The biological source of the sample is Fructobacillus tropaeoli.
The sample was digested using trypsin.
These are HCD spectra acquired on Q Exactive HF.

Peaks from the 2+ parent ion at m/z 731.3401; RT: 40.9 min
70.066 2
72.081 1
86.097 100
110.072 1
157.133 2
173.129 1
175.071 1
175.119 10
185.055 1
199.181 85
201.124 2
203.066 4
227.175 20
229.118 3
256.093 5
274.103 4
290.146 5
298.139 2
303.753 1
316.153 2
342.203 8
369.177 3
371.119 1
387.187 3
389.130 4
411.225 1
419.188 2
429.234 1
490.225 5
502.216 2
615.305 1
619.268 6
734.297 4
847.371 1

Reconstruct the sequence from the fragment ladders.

The 2+ precursor ion, m/z 731.3401, has neutral mass 1460.666 Da.

y series, C-terminal residue first, counted from water plus a proton (19.018):
y1 175.119: +156.101 = R
y2 290.146: +115.027 = D
y3 419.188: +129.042 = E
y4 490.225: +71.037 = A
y5 619.268: +129.043 = E
y6 734.297: +115.029 = D
y7 847.371: +113.074 = L/I
Interval from the last y ion to the full peptide (MH+): 614.30 = an unassigned stretch

Stepping through the b ions from the N-terminus, beginning from a proton (1.007):
b2 227.175: +226.168 = a gap consistent with L/I + L/I
b3 342.203: +115.028 = D
b4 429.234: +87.031 = S

Between the cleavages of b 429.234 and y 847.371, by the precursor mass: 186.08 = a mass that would fit W, or A + D, or E + G

That gives {226.168}DS{186.08}LDEAEDR; these steps do not settle the rest. Read L as L or I.

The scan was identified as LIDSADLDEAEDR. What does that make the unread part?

Gap 226.168 -> LI (226.168)
Gap 186.08 -> AD (186.064)
Peptide mass: 1460.663 Da (calculated).

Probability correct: 0.99
Matched peaks:
* 86.10 = Imm-L/I
* 175.07 = internal DS-CO
* 175.12 = y1
* 185.06 = internal DS-H2O
* 199.18 = a2
* 201.12 = internal ID-CO
* 203.07 = internal DS
* 227.18 = b2
* 229.12 = internal ID
* 256.09 = internal DSA-H2O
* 274.10 = internal DSA
* 290.15 = y2
* 298.14 = internal IDS-H2O
* 316.15 = internal IDS
* 342.20 = b3
* 387.19 = internal IDSA
* 389.13 = internal DSAD
* 411.23 = b4-H2O
* 419.19 = y3
* 429.23 = b4
* 490.23 = y4
* 619.27 = y5
* 734.30 = y6
* 847.37 = y7